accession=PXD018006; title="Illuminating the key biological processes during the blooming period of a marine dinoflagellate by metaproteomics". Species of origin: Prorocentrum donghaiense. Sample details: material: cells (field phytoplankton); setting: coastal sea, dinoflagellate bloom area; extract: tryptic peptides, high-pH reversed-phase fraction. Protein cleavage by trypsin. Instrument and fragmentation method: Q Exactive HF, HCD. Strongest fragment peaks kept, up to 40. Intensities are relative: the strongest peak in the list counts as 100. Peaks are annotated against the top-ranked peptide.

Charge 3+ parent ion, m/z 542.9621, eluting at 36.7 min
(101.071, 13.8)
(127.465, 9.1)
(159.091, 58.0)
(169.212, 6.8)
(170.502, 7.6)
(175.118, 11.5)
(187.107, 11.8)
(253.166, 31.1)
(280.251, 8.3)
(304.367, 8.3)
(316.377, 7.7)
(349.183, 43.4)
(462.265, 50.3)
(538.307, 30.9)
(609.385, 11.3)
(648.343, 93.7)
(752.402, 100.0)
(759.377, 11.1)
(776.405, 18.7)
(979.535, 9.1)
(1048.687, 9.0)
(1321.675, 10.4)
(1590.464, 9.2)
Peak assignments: 101.071 is imm. Q | 159.091 is imm. W | 175.118 is y1+ | 253.166 is b2-NH3+ | 349.183 is y3+ | 462.265 is y4+ | 538.307 is b5+ | 648.343 is y5+ | 752.402 is b7+ | 759.377 is y6-NH3+ | 776.405 is y6+ | 979.535 is b9+
Suggested sequence: LRPNGVDVQWLSSR (confidence 99%)
Formula: C71H115N23O21
Mass error: +0.4 ppm
Matched intensity: 83%
Neutral mass: 1625.864 Da
Residues the ladder does not order: L1-G5, V6-D7